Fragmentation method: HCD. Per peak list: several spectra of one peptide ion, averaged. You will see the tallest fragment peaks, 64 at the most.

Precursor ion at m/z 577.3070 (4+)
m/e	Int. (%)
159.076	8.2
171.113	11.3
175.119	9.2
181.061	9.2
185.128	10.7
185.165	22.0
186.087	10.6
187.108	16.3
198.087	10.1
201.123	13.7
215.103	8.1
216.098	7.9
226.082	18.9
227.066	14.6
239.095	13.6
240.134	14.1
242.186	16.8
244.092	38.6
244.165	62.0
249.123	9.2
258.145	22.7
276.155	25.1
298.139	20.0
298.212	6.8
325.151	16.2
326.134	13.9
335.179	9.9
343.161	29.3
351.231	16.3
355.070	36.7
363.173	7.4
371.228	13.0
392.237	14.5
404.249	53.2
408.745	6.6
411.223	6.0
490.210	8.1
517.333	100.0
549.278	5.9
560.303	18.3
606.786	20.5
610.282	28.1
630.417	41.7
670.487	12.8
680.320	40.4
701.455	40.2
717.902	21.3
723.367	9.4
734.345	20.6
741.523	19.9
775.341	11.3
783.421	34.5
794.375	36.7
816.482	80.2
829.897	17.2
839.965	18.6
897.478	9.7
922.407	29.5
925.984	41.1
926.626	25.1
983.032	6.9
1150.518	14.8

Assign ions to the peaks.
276.155 (y2 +EK) | 404.249 (y3 +K) | 517.333 (y4 +I) | 630.417 (y5 +I) | 701.455 (y6 +A) | 351.231 (y6(2+)) | 816.482 (y7 +D) | 408.745 (y7(2+)) | 717.902 (y12(2+)) | 783.421 (y13(2+) +M) | 839.965 (y14(2+) +L) | 897.478 (y15(2+) +D) | 925.984 (y16(2+) +G) | 244.092 (b2 +QD) | 343.161 (b3 +V) | 258.145 (y2-18) | 226.082 (b2-18) | 227.066 (b2-17) | 325.151 (b3-18) | 326.134 (b3-17) | 610.282 (b6-18) | 723.367 (b7-18) | 549.278 (b10-18(2+)) | 606.786 (b11-18(2+)) | 680.320 (b12-18(2+)) | 794.375 (b14-18(2+)) | 829.897 (b15-18(2+)) | 216.098 (a2) | 171.113 (int. LG) | 185.128 (int. AI) | 187.108 (int. DV-28) | 215.103 (int. DV) | 242.186 (int. IK) | 298.212 (int. AII) | 371.228 (int. IKE) | 490.210 (int. MSRN(deam))

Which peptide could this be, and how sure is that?
QDVLGDLMSRN(deam)FIDAIIKEK (firm)

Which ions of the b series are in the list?
b2 and b3.

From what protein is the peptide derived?
Trigger factor (tig, P0A850), residues 64 to 83.

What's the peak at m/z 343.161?
For m/z 343.161, the assignment is b3: the first 3 residues (QDV), charge 1+.

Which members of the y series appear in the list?
y2, y3, y4, y5, y6, y7, y12, y13, y14, y15 and y16.